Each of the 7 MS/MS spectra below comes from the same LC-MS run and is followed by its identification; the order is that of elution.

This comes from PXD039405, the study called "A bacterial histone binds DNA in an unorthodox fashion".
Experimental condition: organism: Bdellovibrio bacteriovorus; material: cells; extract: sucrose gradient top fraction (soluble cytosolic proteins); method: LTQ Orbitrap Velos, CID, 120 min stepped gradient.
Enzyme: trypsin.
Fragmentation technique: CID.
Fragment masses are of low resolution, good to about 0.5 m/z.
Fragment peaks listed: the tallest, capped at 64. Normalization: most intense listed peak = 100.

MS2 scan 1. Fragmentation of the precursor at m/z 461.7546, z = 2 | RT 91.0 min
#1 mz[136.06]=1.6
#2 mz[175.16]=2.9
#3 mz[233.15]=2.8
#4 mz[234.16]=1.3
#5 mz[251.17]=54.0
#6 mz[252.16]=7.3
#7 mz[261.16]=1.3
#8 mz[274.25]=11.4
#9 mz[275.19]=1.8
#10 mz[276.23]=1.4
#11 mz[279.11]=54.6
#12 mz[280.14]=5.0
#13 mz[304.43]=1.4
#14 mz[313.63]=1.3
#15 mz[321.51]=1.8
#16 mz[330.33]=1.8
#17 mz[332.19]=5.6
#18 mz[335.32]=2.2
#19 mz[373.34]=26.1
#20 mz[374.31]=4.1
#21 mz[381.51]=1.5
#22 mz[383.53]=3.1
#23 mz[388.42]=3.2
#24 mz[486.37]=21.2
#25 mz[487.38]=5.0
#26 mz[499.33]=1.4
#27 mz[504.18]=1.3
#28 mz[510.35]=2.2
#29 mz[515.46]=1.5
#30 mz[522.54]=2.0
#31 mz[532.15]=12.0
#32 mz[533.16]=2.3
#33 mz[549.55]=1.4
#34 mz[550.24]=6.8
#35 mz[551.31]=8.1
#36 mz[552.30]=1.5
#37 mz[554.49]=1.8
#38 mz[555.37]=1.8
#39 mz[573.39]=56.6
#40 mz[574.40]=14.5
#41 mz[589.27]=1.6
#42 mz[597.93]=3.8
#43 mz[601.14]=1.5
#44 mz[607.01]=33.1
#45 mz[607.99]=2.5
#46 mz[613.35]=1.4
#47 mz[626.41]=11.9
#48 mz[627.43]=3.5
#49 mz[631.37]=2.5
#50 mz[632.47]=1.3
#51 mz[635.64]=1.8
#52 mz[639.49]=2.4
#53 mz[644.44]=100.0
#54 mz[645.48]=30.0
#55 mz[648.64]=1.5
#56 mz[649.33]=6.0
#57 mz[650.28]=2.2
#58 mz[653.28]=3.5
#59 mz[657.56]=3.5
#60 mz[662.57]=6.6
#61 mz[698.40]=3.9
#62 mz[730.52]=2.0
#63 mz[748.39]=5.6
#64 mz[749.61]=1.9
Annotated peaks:
175.16: y1
274.25: y2
373.34: y3
486.37: y4
573.39: y5
644.44: y6
279.11: b2
550.24: b5
649.33: b6
748.39: b7
626.41: y6-H2O
332.19: b3-H2O
532.15: b5-H2O
631.37: b6-H2O
251.17: a2
374.31: y3+i
487.38: y4+i
533.16: b5-H2O+i
574.40: y5+i
632.47: b6-H2O+i
645.48: y6+i
650.28: b6+i
Top candidate: DYASLVVR (prob. 99%)
Monoisotopic mass: 921.4920 Da
Cleavages seen: 6 of 7
Residues the ladder does not order: D1-Y2

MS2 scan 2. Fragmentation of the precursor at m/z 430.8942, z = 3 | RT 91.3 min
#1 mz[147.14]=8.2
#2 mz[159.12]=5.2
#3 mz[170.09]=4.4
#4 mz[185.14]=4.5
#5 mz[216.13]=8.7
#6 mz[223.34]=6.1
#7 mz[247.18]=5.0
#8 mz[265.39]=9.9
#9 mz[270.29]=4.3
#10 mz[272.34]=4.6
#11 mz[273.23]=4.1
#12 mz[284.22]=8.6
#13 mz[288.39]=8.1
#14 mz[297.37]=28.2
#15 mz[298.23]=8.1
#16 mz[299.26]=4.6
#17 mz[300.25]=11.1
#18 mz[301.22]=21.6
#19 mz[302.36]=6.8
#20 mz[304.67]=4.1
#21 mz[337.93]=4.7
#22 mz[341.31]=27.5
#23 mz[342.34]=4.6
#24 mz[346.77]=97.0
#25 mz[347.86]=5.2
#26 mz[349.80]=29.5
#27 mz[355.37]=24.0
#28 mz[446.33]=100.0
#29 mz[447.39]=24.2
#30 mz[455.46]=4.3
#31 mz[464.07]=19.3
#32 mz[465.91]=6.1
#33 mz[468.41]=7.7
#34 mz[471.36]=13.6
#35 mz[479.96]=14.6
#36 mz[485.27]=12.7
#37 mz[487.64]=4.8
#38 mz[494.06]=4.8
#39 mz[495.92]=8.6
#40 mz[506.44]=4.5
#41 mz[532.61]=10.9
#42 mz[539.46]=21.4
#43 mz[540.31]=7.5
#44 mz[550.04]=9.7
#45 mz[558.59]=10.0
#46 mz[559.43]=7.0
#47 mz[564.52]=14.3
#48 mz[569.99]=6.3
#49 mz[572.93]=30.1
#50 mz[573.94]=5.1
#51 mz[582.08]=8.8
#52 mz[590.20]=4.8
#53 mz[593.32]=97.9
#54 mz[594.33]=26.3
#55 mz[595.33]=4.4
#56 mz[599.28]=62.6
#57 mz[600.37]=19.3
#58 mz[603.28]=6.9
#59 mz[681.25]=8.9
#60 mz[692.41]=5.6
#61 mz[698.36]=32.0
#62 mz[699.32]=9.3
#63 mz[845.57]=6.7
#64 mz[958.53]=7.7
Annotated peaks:
147.14: y1
446.33: y3
593.32: y4
297.37: y4^2
692.41: y5
346.77: y5^2
495.92: y8^2
564.52: y9^2
301.22: b2
485.27: b4
599.28: b5
300.25: b5^2
698.36: b6
349.80: b6^2
958.53: b8
479.96: b8^2
572.93: b9^2
159.12: W immonium
447.39: y3+i
594.33: y4+i
600.37: b5+i
699.32: b6+i
Top candidate: YHIANVM(+15.99)LWK (prob. 85%); alternatively YHIANVM(+15.99)IWK (prob. 15%)
Leucine and isoleucine cannot be told apart here.
Monoisotopic mass: 1289.6591 Da
Cleavages seen: 8 of 9
Residues the ladder does not order: I3-A4

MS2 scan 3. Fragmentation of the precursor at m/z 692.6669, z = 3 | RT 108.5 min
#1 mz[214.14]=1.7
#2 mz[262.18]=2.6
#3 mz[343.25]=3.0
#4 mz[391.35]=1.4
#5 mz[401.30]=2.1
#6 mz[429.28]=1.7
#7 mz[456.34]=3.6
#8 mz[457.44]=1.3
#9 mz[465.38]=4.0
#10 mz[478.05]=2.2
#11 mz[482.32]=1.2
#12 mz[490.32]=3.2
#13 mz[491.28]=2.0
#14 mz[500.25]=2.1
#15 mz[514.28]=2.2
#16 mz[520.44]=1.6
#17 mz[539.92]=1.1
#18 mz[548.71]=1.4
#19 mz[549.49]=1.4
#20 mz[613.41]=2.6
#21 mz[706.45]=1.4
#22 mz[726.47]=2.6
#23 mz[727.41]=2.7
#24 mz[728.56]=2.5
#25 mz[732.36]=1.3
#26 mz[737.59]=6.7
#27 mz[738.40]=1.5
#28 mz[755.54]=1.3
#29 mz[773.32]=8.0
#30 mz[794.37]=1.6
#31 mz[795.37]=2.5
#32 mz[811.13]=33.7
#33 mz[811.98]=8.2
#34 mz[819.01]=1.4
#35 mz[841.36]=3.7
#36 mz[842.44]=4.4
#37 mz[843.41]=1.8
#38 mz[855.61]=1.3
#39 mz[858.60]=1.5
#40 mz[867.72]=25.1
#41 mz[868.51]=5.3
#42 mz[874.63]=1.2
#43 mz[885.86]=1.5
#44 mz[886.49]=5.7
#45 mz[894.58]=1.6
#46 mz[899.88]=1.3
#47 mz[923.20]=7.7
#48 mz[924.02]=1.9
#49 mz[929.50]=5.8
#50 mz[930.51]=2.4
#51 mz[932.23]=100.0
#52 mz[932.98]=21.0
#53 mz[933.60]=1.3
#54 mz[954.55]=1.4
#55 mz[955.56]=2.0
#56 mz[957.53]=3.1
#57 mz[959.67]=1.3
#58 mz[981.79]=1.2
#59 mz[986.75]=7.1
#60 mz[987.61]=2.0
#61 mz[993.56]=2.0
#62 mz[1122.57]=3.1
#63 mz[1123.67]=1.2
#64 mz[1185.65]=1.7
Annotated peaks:
929.50: y8
465.38: y8^2
737.59: y12^2
811.13: y13^2
867.72: y14^2
932.23: y15^2
343.25: b3
456.34: b4
500.25: y4-H2O
613.41: y5-H2O
923.20: y15-H2O^2
457.44: b4+i
930.51: y8+i
Top candidate: NVEIFEWTQPNSIM(+15.99)HSK (prob. 90%)
Monoisotopic mass: 2074.9782 Da
Cleavages seen: 5 of 16
Taxon: Bdellovibrio bacteriovorus
Residues the ladder does not order: N1-V2, E6-Q9, P10-K17

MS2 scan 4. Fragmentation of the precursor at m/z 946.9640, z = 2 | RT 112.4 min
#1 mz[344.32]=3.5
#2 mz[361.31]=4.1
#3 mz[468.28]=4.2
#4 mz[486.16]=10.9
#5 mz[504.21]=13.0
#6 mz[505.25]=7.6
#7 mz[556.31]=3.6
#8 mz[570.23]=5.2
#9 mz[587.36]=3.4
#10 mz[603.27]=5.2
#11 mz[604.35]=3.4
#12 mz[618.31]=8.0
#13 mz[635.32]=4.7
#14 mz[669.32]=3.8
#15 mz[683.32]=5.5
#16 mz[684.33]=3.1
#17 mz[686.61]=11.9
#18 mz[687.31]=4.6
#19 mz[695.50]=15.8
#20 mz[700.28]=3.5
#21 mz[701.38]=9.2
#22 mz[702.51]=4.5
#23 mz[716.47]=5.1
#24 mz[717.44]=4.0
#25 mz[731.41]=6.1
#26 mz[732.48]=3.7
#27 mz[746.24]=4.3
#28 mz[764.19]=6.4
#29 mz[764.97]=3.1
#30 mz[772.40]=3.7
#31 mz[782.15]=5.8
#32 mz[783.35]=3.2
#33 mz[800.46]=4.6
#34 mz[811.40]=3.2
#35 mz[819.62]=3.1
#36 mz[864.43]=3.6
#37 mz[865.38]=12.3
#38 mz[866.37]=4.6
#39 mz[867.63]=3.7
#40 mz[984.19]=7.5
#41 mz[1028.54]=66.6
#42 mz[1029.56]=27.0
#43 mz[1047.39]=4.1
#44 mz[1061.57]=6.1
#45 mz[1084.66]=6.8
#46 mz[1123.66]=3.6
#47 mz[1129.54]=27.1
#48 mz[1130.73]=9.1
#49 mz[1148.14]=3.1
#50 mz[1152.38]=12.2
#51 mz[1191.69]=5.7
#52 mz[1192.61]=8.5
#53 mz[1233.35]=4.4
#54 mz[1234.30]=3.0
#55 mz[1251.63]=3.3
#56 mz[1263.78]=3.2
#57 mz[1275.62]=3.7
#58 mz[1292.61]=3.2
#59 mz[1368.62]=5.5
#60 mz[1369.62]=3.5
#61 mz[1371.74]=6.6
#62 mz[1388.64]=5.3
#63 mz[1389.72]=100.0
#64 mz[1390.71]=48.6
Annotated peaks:
505.25: y4
618.31: y5
731.41: y6
1028.54: y9
1129.54: y10
1292.61: y11
1389.72: y12
695.50: y12^2
504.21: b5
764.19: b7
865.38: b8
1061.57: b10
1388.64: b13
1371.74: y12-H2O
686.61: y12-H2O^2
486.16: b5-H2O
746.24: b7-H2O
732.48: y6+i
866.37: b8+i
1029.56: y9+i
1130.73: y10+i
1390.71: y12+i
Top candidate: TESGEPYTPVTLLNDEK (prob. 99%)
Monoisotopic mass: 1891.9051 Da
Cleavages seen: 8 of 16
Taxon: Bdellovibrio bacteriovorus
Residues the ladder does not order: T1-E5, P9-V10, N14-K17

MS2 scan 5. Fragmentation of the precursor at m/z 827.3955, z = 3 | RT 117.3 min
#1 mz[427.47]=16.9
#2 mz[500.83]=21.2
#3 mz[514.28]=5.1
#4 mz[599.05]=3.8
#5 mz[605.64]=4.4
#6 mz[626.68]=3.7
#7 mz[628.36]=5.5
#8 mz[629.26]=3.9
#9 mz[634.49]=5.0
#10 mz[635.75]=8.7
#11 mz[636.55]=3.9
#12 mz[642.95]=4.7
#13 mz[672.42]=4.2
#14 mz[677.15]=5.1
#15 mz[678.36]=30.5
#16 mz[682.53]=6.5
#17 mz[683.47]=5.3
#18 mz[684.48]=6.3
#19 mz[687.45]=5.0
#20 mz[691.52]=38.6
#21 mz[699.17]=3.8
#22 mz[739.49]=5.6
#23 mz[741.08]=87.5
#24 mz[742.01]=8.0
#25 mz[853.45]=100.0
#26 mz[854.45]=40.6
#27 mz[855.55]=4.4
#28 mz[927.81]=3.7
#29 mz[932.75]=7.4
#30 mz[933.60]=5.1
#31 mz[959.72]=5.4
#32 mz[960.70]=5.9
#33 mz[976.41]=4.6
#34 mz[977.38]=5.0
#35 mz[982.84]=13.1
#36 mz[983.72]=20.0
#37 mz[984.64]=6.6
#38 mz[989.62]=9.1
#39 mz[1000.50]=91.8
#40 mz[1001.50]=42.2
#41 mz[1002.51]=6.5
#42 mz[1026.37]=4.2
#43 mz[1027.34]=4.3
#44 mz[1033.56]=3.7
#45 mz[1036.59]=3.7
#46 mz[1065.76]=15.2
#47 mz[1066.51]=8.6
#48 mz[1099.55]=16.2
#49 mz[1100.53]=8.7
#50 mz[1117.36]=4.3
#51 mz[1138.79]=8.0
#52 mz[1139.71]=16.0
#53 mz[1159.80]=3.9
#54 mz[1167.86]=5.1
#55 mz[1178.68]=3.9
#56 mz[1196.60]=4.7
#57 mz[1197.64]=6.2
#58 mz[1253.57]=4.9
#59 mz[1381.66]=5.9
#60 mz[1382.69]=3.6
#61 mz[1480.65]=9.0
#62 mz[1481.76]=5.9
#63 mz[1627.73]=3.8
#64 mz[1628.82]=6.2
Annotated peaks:
514.28: y4
628.36: y5
853.45: y7
427.47: y7^2
1000.50: y8
500.83: y8^2
1099.55: y9
642.95: y11^2
976.41: b8
1033.56: b9
1196.60: b10
599.05: b10^2
1253.57: b11
1381.66: b12
691.52: b12^2
1480.65: b13
741.08: b13^2
1627.73: b14
983.72: b17^2
1065.76: b18^2
1138.79: b19^2
854.45: y7+i
1001.50: y8+i
1100.53: y9+i
1382.69: b12+i
1481.76: b13+i
Top candidate: ENVIHGYYGYGQVFPQNYFGK (prob. 99%)
Monoisotopic mass: 2479.1597 Da
Cleavages seen: 11 of 20
Taxon: Bdellovibrio bacteriovorus
Residues the ladder does not order: E1-Y8, P15-Q16, G20-K21

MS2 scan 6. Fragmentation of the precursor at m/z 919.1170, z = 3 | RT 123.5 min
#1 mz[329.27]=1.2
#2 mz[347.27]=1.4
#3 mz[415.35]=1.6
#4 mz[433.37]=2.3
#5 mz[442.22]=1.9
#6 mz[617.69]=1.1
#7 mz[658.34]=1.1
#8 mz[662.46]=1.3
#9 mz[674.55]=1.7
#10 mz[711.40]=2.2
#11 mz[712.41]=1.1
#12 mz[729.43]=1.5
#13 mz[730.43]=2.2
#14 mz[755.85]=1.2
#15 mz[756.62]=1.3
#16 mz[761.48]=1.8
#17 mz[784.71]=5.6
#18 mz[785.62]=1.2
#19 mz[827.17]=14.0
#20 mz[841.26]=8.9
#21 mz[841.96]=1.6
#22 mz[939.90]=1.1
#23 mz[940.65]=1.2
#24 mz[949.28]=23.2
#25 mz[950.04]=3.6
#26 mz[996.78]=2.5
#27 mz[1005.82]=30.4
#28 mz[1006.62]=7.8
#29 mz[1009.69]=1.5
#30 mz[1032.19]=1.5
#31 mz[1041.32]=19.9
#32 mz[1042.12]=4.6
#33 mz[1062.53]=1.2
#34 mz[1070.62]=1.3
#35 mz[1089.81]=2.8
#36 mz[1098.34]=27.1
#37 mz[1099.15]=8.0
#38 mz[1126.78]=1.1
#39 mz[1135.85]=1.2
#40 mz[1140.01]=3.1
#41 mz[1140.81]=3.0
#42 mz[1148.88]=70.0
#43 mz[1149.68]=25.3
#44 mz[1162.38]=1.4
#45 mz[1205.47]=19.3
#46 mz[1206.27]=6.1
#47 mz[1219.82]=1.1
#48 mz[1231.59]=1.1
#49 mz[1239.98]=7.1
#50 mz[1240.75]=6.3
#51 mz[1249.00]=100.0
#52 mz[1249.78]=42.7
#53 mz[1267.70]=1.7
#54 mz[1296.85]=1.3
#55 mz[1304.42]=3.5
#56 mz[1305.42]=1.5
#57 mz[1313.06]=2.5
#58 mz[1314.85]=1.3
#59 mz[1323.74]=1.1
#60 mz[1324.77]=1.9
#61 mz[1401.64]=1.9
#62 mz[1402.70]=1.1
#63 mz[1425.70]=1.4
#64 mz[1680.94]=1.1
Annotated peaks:
433.37: y4
784.71: y14^2
841.26: y15^2
949.28: y17^2
1005.82: y18^2
1041.32: y19^2
1098.34: y20^2
1148.88: y21^2
1205.47: y22^2
1249.00: y23^2
1313.06: y24^2
827.17: y23-H2O^3 or y23-NH3^3
Top candidate: MQSITNALTDLGYLTQEDRGDGTQK (prob. 99%)
Monoisotopic mass: 2754.3130 Da
Cleavages seen: 11 of 24
Taxon: Bdellovibrio bacteriovorus
Residues the ladder does not order: T9-D10, G12-D21, G22-K25

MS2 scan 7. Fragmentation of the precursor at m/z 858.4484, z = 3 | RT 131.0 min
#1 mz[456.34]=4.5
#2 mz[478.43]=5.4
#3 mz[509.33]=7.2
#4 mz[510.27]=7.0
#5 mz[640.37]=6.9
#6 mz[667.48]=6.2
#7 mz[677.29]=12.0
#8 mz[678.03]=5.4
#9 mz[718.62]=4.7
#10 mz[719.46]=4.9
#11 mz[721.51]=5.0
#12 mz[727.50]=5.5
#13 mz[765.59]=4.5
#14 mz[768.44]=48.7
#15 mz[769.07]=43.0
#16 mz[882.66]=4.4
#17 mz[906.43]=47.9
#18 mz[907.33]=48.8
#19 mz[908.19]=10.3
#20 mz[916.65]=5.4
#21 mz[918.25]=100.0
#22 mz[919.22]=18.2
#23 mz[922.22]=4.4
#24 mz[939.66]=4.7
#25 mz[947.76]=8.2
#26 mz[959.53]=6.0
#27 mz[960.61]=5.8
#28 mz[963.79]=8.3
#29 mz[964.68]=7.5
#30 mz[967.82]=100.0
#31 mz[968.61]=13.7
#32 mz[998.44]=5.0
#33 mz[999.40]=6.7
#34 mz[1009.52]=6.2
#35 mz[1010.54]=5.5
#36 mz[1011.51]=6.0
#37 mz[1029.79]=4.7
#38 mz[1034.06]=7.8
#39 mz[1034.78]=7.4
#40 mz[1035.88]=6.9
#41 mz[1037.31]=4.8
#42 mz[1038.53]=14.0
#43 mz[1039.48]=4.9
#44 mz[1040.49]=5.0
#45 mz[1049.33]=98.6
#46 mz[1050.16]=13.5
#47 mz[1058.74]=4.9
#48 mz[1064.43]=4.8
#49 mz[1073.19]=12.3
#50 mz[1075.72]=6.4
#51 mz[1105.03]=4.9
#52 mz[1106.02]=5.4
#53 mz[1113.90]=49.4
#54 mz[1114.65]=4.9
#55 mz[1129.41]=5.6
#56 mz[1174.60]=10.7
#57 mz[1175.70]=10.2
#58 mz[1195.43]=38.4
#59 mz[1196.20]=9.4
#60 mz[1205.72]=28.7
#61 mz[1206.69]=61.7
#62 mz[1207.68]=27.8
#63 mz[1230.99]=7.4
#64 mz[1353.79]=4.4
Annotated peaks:
478.43: y4
1075.72: y9
768.44: y13^2
918.25: y16^2
967.82: y17^2
1049.33: y18^2
1113.90: y19^2
1195.43: y20^2
640.37: b5
1038.53: b9
1039.48: b9+i
Top candidate: LAYEYVDLAPFTDRVNIDIFAK (prob. 85%); alternatively LAYEYVDLAPFTDRVNIDLFAK (prob. 15%)
Leucine and isoleucine cannot be told apart here.
Monoisotopic mass: 2572.3213 Da
Cleavages seen: 8 of 21
Residues the ladder does not order: L1-A2, D7-A9, P10-D13, R14-D18, I19-K22